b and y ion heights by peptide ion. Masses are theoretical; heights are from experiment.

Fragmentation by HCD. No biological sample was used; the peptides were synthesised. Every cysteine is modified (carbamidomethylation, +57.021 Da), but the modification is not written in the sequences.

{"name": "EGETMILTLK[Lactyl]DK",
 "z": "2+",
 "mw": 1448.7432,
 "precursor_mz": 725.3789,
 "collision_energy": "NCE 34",
 "mz_values": [147.113,187.071,262.140,316.114,417.162,462.256,548.202,575.340,661.286,676.388,789.472,875.418,902.556,1033.596,1134.644,1263.687,1320.708],
 "intensity_values": [171,161,170,94,58,475,76,285,33,596,999,21,745,320,258,31,25],
 "ion": ["y_1","b_2","y_2","b_3","b_4","y_3","b_5","y_4","b_6","y_5","y_6","b_8","y_7","y_8","y_9","y_10","y_11"]}

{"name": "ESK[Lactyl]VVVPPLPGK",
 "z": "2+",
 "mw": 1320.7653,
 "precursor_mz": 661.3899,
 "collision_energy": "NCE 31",
 "mz_values": [147.113,204.134,217.082,301.187,354.226,406.232,417.198,453.295,511.324,516.266,553.353,588.337,596.869,608.377,615.335,707.445,714.403,806.513,905.582,1105.698],
 "intensity_values": [58,55,44,373,5,6,247,1,57,89,10,18,2,999,56,192,21,203,139,5],
 "ion": ["y_1","y_2","b_2","y_3","y_7++","b_7++","b_3","y_9++","y_5","b_4","y_10++","b_11++","y_11++","y_6","b_5","y_7","b_6","y_8","y_9","y_10"]}

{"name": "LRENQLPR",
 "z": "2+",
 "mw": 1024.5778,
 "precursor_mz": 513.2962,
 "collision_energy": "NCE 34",
 "mz_values": [175.119,270.192,272.172,321.172,385.256,399.235,456.754,627.357,641.337,754.421,756.400,851.473],
 "intensity_values": [896,132,607,142,205,81,160,401,558,999,916,180],
 "ion": ["y_1","b_2","y_2","b_5++","y_3","b_3","y_7++","y_5","b_5","b_6","y_6","b_7"]}

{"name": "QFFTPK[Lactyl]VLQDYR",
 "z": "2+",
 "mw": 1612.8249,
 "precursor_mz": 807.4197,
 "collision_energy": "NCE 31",
 "mz_values": [175.119,276.134,338.182,423.203,453.209,524.250,545.798,596.322,669.856,694.352,743.390,793.420,821.419,993.536,1090.589,1191.637,1338.705],
 "intensity_values": [726,304,772,383,32,33,342,280,37,310,402,233,47,119,999,288,273],
 "ion": ["y_1","b_2","y_2","b_3","y_3","b_4","y_8++","y_9++","y_10++","y_5","y_11++","y_6","b_6","y_7","y_8","y_9","y_10"]}